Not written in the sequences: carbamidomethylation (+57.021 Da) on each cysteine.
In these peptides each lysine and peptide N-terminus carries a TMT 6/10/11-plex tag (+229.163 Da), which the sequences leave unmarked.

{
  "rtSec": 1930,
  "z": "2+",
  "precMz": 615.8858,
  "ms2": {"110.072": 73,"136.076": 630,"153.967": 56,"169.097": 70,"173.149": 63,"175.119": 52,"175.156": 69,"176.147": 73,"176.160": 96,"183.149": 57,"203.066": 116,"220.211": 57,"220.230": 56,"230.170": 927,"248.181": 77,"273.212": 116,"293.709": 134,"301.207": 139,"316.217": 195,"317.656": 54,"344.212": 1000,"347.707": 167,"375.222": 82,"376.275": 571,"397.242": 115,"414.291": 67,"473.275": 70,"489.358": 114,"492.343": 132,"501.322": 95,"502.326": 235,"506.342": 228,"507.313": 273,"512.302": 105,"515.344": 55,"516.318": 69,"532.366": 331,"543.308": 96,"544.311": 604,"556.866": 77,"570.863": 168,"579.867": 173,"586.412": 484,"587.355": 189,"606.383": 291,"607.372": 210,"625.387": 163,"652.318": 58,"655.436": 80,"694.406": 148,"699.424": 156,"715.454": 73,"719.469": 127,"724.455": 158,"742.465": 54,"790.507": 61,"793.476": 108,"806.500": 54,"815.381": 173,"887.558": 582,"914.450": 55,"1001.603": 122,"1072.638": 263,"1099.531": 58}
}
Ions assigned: y1 376.275; y2 507.313; y3 606.383; y4 719.469; y5 790.507; y6 887.558; b1 344.212; b3 512.302; b4 625.387; b5 724.455; a1 316.217; parent-NH3 2+ 607.372; whole tag 230.170
Candidate sequences: {"NPALVMK": "99%"}
Chemical formula: C50[13C]8H101N11[15N]2O13S; Theoretical neutral mass: 1229.7572 Da; Mass error: -0.1 ppm; Explained intensity: 40%; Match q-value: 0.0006; Source protein: Pyruvate:ferredoxin oxidoreductase (nifJ, A0ABX6NC80); Residues: 756-762; Observed mass: 1229.757 Da

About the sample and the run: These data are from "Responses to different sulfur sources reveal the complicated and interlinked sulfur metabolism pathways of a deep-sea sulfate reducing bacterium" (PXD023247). The analysed material came from Oceanidesulfovibrio marinus. The sample: run type: fraction series; strain: CS1; material: cells. Proteins were proteolysed with trypsin. The mass spectrometer used was Q Exactive Plus, with HCD as the fragmentation method.